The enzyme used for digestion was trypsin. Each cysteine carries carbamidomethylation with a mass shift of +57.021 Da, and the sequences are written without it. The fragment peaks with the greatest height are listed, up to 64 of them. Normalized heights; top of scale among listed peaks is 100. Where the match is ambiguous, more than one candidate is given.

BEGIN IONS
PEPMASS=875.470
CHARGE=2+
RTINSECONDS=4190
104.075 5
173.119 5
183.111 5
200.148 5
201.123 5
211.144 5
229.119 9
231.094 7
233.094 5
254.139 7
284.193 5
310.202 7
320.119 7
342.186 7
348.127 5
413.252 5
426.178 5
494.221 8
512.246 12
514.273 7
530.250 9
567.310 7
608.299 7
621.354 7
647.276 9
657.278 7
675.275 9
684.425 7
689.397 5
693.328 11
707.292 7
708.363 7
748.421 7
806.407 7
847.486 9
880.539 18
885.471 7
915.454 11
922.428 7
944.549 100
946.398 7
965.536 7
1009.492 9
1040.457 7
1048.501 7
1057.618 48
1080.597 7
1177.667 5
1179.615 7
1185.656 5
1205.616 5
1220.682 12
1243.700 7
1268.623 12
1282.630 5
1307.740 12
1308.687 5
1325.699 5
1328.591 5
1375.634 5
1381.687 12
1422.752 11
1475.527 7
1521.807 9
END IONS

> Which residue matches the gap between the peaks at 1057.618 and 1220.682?
Gap of 163.064 observed, consistent with residue mass 163.063 for tyrosine (Y).

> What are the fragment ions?
y(6) at 748.42; y(7) at 847.49; y(8) at 944.55; y(9) at 1057.62; y(10) at 1220.68; y(11) at 1307.74; y(12) at 1422.75; y(13) at 1521.81; b(2) at 229.12; b(5) at 530.25; b(7) at 806.41; y(6)-CH4SO at 684.43; b(12)-H2O at 1325.70; a(2) at 201.12; internal-LP at 211.14

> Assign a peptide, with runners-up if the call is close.
EVVDSYLPVILDM(+15.99)IK (almost certain, 99%)

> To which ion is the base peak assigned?
m/z 944.549 is y(8): the last 8 residues (PVILDMIK), charge 1+.